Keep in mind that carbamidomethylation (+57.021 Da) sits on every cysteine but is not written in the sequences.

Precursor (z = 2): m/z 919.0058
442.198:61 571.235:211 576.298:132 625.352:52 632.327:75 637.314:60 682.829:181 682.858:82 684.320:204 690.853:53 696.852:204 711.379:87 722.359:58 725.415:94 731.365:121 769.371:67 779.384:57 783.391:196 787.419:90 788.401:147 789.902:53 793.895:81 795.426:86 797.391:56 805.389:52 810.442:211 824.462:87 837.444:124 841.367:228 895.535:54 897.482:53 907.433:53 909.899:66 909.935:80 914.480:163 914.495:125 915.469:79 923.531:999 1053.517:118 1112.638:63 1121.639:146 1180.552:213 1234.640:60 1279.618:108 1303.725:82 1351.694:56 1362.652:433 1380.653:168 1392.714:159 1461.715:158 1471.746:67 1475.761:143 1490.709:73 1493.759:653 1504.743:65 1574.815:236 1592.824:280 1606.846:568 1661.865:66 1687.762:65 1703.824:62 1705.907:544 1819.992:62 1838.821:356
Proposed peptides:
1. EGTRPAVVIPTNEELVI | 99%
PTMs: none
Calculated mass: 1835.9993 Da
Explained intensity: 41%
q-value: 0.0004
Taxon: Escherichia coli
Neutral mass: 1835.997 Da
Termini: one end was not made by the enzyme
Interpreted peaks: 571.235: int(PTNEE) | 682.858: b13^2 | 684.320: int(PTNEEL) | 711.379: b7 | 810.442: b8 | 895.535: a9 | 914.480: y8 | 923.531: b9 | 1121.639: b11 | 1475.761: b14-18 | 1493.759: b14 | 1606.846: b15 | 1705.907: b16

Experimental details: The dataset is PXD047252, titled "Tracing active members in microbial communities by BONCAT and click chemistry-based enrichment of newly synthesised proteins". Species listed for the study: Saccharomyces cerevisiae and Escherichia coli str. K-12 substr. W3110. Sample details: extract: newly synthesised protein eluate (amino acid-blocked streptavidin beads). Proteolysis was carried out with trypsin. Instrument of acquisition: Bruker Daltonics timsTOF series.